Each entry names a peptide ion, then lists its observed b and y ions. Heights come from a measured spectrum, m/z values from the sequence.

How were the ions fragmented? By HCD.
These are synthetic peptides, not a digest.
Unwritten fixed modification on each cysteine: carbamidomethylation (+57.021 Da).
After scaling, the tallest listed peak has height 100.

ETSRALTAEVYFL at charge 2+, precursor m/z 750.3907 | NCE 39
<132.102, 4> <y1>
<231.098, 1> <b2>
<279.170, 31> <y2>
<329.680, 1> <b6^2>
<380.203, 1> <b7^2>
<415.722, 2> <b8^2>
<442.234, 1> <y3>
<474.231, 5> <b4>
<480.243, 2> <b9^2>
<545.268, 2> <b5>
<658.352, 5> <b6>
<741.382, 5> <y6>
<759.400, 5> <b7>
<830.437, 17> <b8>
<959.479, 100> <b9>
<1058.548, 28> <b10>
<1221.611, 10> <b11>
<1368.679, 1> <b12>

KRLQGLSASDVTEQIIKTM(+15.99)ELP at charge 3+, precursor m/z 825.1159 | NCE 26
<116.071, 100> <y1>
<229.155, 18> <y2>
<528.793, 39> <b10^2>
<578.328, 28> <b11^2>
<628.852, 25> <b12^2>
<693.373, 36> <b13^2>
<734.375, 13> <y6>
<757.402, 58> <b14^2>
<813.944, 65> <b15^2>
<847.459, 21> <y7>
<870.486, 53> <b16^2>
<934.534, 14> <b17^2>
<985.057, 16> <b18^2>
<1056.580, 10> <b10>
<1123.096, 81> <b20^2>
<1155.648, 19> <b11>
<1179.639, 62> <b21^2>

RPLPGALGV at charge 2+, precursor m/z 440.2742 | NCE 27
<118.086, 20> <y1>
<175.108, 74> <y2>
<254.161, 6> <b2>
<261.163, 1> <b5^2>
<288.192, 10> <y3>
<296.682, 9> <b6^2>
<353.224, 6> <b7^2>
<359.229, 1> <y4>
<367.245, 12> <b3>
<381.735, 10> <b8^2>
<416.250, 1> <y5>
<464.298, 1> <b4>
<513.303, 8> <y6>
<521.319, 8> <b5>
<592.357, 86> <b6>
<626.387, 2> <y7>
<705.441, 100> <b7>
<762.462, 47> <b8>

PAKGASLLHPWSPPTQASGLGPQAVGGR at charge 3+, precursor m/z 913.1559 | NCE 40
<169.097, 31> <b2>
<175.119, 33> <y1>
<232.140, 5> <y2>
<289.162, 38> <y3>
<297.192, 26> <b3>
<313.187, 10> <b7^2>
<342.693, 7> <y7^2>
<354.214, 11> <b4>
<388.230, 26> <y4>
<425.251, 14> <b5>
<438.259, 7> <b9^2>
<459.267, 37> <y5>
<512.283, 14> <b6>
<587.326, 11> <y6>
<623.341, 7> <b12^2>
<625.367, 19> <b7>
<684.379, 50> <y7>
<698.371, 9> <y15^2>
<738.451, 29> <b8>
<741.400, 100> <y8>
<746.897, 62> <y16^2>
<854.484, 19> <y9>
<875.510, 49> <b9>
<911.506, 60> <y10>
<998.538, 84> <y11>
<1069.575, 59> <y12>
<1158.642, 6> <b11>
<1197.633, 23> <y13>
<1245.674, 10> <b12>
<1298.681, 23> <y14>
<1395.734, 45> <y15>
<1492.787, 36> <y16>
<1579.819, 15> <y17>
<1862.951, 10> <y19>

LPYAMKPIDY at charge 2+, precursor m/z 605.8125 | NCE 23
<182.081, 7> <y1>
<211.144, 14> <b2>
<297.108, 10> <y2>
<374.207, 6> <b3>
<401.220, 1> <b7^2>
<445.245, 5> <b4>
<457.762, 3> <b8^2>
<500.744, 10> <y8^2>
<507.245, 7> <y4>
<515.276, 16> <b9^2>
<549.270, 100> <y9^2>
<576.285, 4> <b5>
<635.340, 6> <y5>
<704.380, 6> <b6>
<766.380, 14> <y6>
<801.433, 2> <b7>
<837.417, 18> <y7>
<914.517, 10> <b8>
<1000.481, 30> <y8>
<1029.544, 7> <b9>
<1097.534, 7> <y9>

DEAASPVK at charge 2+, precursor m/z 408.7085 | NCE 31
<147.113, 72> <y1>
<245.077, 79> <b2>
<246.181, 21> <y2>
<343.234, 91> <y3>
<430.266, 26> <y4>
<501.303, 25> <y5>
<572.340, 100> <y6>